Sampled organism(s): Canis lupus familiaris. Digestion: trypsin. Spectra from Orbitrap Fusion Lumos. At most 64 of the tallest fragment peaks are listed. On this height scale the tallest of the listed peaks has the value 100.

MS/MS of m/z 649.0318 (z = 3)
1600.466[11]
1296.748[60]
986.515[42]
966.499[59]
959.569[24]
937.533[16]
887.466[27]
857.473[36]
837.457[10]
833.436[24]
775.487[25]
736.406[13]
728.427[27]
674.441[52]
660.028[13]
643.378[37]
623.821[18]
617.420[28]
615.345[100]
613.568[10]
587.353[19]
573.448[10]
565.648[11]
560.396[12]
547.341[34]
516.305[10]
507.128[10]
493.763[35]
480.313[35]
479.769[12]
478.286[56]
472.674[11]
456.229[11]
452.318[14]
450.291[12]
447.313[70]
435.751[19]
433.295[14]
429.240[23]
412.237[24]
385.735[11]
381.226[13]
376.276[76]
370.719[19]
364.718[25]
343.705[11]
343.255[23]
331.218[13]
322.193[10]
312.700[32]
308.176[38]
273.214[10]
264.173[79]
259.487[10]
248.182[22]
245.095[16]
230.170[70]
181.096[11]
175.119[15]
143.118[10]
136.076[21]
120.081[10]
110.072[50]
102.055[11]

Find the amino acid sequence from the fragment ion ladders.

Neutral precursor mass: 1944.074 Da, from m/z 649.0318 at charge 3+.

The y-ion series, read from the C-terminus, with a start of 19.018 (water plus a proton):
y1 376.276: +357.258 = K(+229.16)
y2 447.313: +71.037 = A
y3 560.396: +113.083 = L/I
y4 617.420: +57.024 = G
y5 674.441: +57.021 = G
y6 775.487: +101.046 = T
y8 959.569: +184.082 = a gap that may be P + S (this step gives no order)
What is left from the last y ion to MH+: 985.51 = a gap of unknown composition

Start at 1.007 (a proton) and follow the b series from the N-terminus:
b1 331.218: +330.211 = T with the terminal +229.16
b2 478.286: +147.068 = F
b3 615.345: +137.059 = H
b4 728.427: +113.082 = L/I
b5 857.473: +129.046 = E
b6 986.515: +129.042 = E

Partial sequence: (tmt)-TFHLEE<gap 184.082>TGGLAK(tmt). Leu and Ile weigh the same, so both are written L.

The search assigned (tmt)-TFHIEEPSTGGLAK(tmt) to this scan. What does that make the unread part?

PS accounts for the 184.082 gap (calc. 184.085).
Its calculated mass is 1944.072 Da, and the precursor gives 1944.074.

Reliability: high
Assigned peaks: {"376.276": "y1+", "447.313": "y2+", "560.396": "y3+", "617.420": "y4+", "674.441": "y5+", "775.487": "y6+", "959.569": "y8+", "331.218": "b1+", "478.286": "b2+", "615.345": "b3+", "308.176": "b3++", "728.427": "b4+", "364.718": "b4++", "857.473": "b5+", "429.240": "b5++", "986.515": "b6+", "493.763": "b6++", "450.291": "a2+", "587.353": "a3+", "102.055": "imm. E", "110.072": "imm. H", "120.081": "imm. F", "230.170": "intact tag"}